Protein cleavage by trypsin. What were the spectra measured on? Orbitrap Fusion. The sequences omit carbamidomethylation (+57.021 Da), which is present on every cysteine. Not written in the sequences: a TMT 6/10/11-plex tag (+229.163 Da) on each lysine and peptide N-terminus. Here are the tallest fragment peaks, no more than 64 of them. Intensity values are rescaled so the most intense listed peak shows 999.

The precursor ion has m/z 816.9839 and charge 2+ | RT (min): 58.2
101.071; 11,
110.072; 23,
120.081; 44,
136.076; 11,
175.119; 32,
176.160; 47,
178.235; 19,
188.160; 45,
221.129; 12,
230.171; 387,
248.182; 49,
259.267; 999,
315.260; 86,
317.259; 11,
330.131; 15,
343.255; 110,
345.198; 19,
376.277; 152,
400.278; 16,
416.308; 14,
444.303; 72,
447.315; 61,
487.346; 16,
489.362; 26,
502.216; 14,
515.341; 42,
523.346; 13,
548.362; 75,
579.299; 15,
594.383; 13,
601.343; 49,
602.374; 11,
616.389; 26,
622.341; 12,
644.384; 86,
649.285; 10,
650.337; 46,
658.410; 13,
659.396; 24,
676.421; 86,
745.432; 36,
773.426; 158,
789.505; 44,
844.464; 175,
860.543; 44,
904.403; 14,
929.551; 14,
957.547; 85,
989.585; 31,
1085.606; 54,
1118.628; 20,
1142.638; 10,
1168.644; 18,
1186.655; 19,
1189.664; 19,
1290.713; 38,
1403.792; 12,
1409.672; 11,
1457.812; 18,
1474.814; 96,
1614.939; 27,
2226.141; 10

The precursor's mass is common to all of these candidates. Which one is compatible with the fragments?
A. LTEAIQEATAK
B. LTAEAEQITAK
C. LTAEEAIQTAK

The peptide is LTAEEAIQTAK (C). For the b and y ions, the match counts are 11 for A, 15 for B and 19 for C.

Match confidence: 99%
Ion assignments: 101.07 (imm(Q)) | 230.17 (intact tag) | 315.26 (a1) | 330.13 (internal-AEE) | 343.26 (b1) | 376.28 (y1) | 416.31 (a2) | 444.30 (b2) | 447.32 (y2) | 487.35 (a3) | 515.34 (b3) | 548.36 (y3) | 616.39 (a4) | 644.38 (b4) | 658.41 (y4-H2O) | 659.40 (y4-NH3) | 676.42 (y4) | 745.43 (a5) | 773.43 (b5) | 789.51 (y5) | 844.46 (b6) | 860.54 (y6) | 929.55 (a7) | 957.55 (b7) | 989.59 (y7) | 1085.61 (b8) | 1118.63 (y8) | 1168.64 (b9-H2O) | 1186.66 (b9) | 1189.66 (y9) | 1290.71 (y10)